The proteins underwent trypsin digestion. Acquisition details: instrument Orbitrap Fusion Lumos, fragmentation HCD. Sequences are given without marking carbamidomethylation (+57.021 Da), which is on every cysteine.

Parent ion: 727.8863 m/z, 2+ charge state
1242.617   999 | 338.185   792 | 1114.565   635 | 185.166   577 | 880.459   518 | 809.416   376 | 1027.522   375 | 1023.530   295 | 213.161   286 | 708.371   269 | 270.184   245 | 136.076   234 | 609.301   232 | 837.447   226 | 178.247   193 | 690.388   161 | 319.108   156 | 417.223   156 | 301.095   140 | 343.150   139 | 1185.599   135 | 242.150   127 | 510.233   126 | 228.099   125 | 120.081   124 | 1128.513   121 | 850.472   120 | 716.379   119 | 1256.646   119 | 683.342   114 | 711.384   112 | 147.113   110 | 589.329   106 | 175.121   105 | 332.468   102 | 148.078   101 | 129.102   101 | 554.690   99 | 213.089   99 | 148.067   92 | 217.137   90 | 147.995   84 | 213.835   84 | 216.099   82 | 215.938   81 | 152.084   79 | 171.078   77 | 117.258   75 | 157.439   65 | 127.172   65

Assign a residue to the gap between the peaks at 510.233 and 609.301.
The gap is 99.068, which matches valine (V), residue mass 99.068.

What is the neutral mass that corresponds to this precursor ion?
1453.758 Da. Working: subtract the proton mass 1.00728 from the m/z, then multiply by 2.

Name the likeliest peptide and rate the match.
{"VLGASFATVVGDYR": 0.99}

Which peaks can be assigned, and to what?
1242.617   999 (y12) | 338.185   792 (y2) | 1114.565   635 (y10) | 185.166   577 (a2) | 880.459   518 (y8) | 809.416   376 (y7) | 1027.522   375 (y9) | 1023.530   295 (unknown) | 213.161   286 (b2) | 708.371   269 (y6) | 270.184   245 (b3) | 136.076   234 (imm(Y)) | 609.301   232 (y5) | 837.447   226 (unknown) | 178.247   193 (unknown) | 690.388   161 (unknown) | 319.108   156 (unknown) | 417.223   156 (unknown) | 301.095   140 (unknown) | 343.150   139 (unknown) | 1185.599   135 (y11) | 242.150   127 (internal-LGA) | 510.233   126 (y4) | 228.099   125 (unknown) | 120.081   124 (imm(F)) | 1128.513   121 (unknown) | 850.472   120 (unknown) | 716.379   119 (unknown) | 1256.646   119 (unknown) | 683.342   114 (unknown) | 711.384   112 (unknown) | 147.113   110 (unknown) | 589.329   106 (unknown) | 175.121   105 (y1) | 332.468   102 (unknown) | 148.078   101 (unknown) | 129.102   101 (unknown) | 554.690   99 (unknown) | 213.089   99 (unknown) | 148.067   92 (unknown) | 217.137   90 (unknown) | 147.995   84 (unknown) | 213.835   84 (unknown) | 216.099   82 (internal-GAS) | 215.938   81 (unknown) | 152.084   79 (unknown) | 171.078   77 (unknown) | 117.258   75 (unknown) | 157.439   65 (unknown) | 127.172   65 (unknown)